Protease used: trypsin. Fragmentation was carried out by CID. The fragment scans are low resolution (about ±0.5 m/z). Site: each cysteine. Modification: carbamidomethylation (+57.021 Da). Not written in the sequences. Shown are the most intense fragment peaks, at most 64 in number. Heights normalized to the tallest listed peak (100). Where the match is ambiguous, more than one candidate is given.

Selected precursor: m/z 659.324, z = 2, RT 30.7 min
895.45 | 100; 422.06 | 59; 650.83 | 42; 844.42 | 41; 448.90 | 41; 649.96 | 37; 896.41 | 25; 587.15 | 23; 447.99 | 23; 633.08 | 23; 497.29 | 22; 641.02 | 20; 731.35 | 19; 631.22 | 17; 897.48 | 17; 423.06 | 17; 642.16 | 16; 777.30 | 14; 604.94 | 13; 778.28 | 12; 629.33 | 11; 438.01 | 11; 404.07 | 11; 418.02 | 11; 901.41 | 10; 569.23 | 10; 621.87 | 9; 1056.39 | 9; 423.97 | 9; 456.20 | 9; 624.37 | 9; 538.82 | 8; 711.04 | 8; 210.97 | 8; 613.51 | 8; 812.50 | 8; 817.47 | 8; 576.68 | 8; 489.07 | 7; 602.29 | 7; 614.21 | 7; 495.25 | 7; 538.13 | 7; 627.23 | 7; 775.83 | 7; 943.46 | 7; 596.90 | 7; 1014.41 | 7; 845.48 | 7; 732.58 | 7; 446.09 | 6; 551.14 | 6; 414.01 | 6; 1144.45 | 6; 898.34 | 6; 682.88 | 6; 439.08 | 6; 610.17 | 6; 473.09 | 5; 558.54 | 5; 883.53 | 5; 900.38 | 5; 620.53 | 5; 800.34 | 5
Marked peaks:
  418.02 y3
  446.09 a5
  456.20 b5-H2O
  489.07 y4
  569.23 b6-H2O
  587.15 b6
  621.87 y12-H2O^2+
  631.22 y12^2+
  649.96 prec-H2O^2+
  731.35 y7
  844.42 y8
  845.48 y8 iso1
  900.38 b10
  943.46 y9
  1014.41 b11
Proposed peptide: GSETVLGNAANER
Assignment confidence: 99%
Formula: C52H88N18O22 | Matched intensity: 24% | Cleavages seen: 7 of 12 | Neutral mass: 1316.633 Da | Order not fixed by the main ion series: S2-T4, G7-A9, E12-R13